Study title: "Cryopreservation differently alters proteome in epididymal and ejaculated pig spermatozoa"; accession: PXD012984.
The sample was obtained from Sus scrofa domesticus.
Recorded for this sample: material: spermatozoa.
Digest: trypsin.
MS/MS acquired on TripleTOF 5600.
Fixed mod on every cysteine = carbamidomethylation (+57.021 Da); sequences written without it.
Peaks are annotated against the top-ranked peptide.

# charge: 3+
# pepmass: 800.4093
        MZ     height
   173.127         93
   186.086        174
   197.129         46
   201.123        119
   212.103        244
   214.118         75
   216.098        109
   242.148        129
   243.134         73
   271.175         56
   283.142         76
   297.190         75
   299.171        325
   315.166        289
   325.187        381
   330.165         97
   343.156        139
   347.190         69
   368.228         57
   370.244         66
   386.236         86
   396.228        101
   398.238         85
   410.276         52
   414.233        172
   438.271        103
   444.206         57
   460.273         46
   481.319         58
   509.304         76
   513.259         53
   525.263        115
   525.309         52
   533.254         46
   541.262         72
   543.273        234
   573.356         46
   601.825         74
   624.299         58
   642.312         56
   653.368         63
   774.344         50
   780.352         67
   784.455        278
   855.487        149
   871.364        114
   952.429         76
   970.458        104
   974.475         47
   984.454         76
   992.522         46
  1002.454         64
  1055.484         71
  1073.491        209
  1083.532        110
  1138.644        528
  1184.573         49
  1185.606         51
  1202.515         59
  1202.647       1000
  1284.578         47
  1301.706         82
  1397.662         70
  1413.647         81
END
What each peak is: 325.187 -> int PNI; 315.166 -> b3; 784.455 -> y7; 543.273 -> b5; 414.233 -> b4; 855.487 -> y8; 343.156 -> int NVE; 242.148 -> y2-H2O; 201.123 -> b2; 525.263 -> b5-H2O; 1083.532 -> b11; 216.098 -> int GTG; 970.458 -> b10; 438.271 -> int PNII; 396.228 -> b4-H2O; 330.165 -> y3-NH3; 173.127 -> a2; 386.236 -> a4; 1413.647 -> b14-H2O; 952.429 -> b10-H2O; 243.134 -> y2-NH3; 541.262 -> int PDGTGL; 347.190 -> y3; 1184.573 -> b12; 460.273 -> y4; 573.356 -> y5
Call: SLNVEPDGTGLTCSLAPNIISQL
Posterior probability: 99%
Modified residues: only the fixed ones | Chemical formula: C102H171N27O37S | Mass error: +0.4 ppm | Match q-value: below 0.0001 | Precursor neutral mass: 2398.206 Da